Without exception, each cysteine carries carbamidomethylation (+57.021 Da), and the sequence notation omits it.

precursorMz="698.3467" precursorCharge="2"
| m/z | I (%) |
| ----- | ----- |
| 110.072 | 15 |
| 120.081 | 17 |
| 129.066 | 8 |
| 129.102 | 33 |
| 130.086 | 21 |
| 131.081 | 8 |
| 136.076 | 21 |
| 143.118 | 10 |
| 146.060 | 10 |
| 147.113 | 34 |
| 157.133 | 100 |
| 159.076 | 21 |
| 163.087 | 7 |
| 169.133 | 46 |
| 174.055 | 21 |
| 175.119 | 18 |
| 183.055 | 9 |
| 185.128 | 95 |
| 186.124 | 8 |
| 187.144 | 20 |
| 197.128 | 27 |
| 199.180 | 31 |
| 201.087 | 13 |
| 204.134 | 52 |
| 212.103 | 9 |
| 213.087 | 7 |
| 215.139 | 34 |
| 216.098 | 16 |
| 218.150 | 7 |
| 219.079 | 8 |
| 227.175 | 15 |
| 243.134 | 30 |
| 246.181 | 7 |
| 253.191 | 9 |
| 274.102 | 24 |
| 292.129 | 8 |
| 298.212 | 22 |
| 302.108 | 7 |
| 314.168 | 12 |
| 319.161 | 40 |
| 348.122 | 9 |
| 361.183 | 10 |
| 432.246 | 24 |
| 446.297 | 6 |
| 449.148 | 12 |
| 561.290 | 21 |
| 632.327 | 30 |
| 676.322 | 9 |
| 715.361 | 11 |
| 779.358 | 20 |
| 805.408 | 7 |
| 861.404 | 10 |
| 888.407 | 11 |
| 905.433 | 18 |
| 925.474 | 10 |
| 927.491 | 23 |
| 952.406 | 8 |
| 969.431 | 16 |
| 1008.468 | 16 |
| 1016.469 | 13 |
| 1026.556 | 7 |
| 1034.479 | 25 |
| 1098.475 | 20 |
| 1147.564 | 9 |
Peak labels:
147.113 → y1
204.134 → y2
319.161 → y3
432.246 → y4
561.290 → y5
632.327 → y6
779.358 → y7
969.431 → y8
1098.475 → y9
185.128 → b2
298.212 → b3
129.102 → y1-H2O
130.086 → y1-NH3
186.124 → y2-H2O
715.361 → y7-CH4SO
905.433 → y8-CH4SO
952.406 → y8-NH3
1034.479 → y9-CH4SO
1147.564 → y10-CH4SO
157.133 → a2
199.180 → internal-LI-CO
201.087 → internal-AE
215.139 → internal-IE-CO
219.079 → internal-M(+15.99)A
227.175 → internal-LI
243.134 → internal-IE
348.122 → internal-M(+15.99)AE
Top candidate: ALIEW(+3.99)M(+15.99)AEIDGK
Confidence in the match: probable, 90%
Modified residues: oxidation to kynurenine on W5 and oxidation on M6; Formula: C61H98N14O21S; Monoisotopic mass: 1394.6752 Da; Precursor error: +2.6 ppm; Bonds covered: 10 of 11; Observed mass: 1394.679 Da

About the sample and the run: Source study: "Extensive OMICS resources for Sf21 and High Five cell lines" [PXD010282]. Species listed for the study: Spodoptera frugiperda and Trichoplusia ni. Experimental condition: strain: Sf21; material: cells; extract: tryptic peptides, high pH reversed-phase prefractionated; method: MaxQuant Andromeda peak list, HCD FTMS. The protein sample was treated with trypsin for digestion. Peaks come from MaxQuant's processed lists, in which most multiply charged fragments are given as 1+.